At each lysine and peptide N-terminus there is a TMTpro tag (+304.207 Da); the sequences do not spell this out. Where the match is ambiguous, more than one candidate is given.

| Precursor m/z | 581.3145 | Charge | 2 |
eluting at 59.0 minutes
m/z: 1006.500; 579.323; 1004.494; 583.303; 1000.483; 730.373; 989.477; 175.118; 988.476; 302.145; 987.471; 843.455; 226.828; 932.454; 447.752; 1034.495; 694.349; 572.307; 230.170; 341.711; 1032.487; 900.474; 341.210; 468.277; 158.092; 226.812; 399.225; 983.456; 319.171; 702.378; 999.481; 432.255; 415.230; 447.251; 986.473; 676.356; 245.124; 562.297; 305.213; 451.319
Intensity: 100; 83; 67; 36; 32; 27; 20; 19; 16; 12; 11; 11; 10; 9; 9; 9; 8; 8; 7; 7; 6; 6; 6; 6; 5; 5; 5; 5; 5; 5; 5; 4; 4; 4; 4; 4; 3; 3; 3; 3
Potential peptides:
1. YDFIGSR, 0.99
Modifications: only the fixed ones; Mass error: -0.5 ppm; Intensity explained: 42%; Bonds covered: 6 of 6; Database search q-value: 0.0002; Neutral mass: 1160.614 Da; Residues the ladder does not order: none
Assignments:
158.092,y1-NH3
175.118,y1
245.124,y2-NH3
302.145,y3-NH3
305.213,intact tag
319.171,y3
415.230,y4-NH3
432.255,y4
468.277,b1
562.297,y5-NH3
572.307,p-H2O^2
579.323,y5
583.303,b2
694.349,y6
702.378,a3
730.373,b3
843.455,b4
900.474,b5

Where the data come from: Protease used: trypsin. Measurements were performed with Orbitrap Fusion Lumos as the instrument.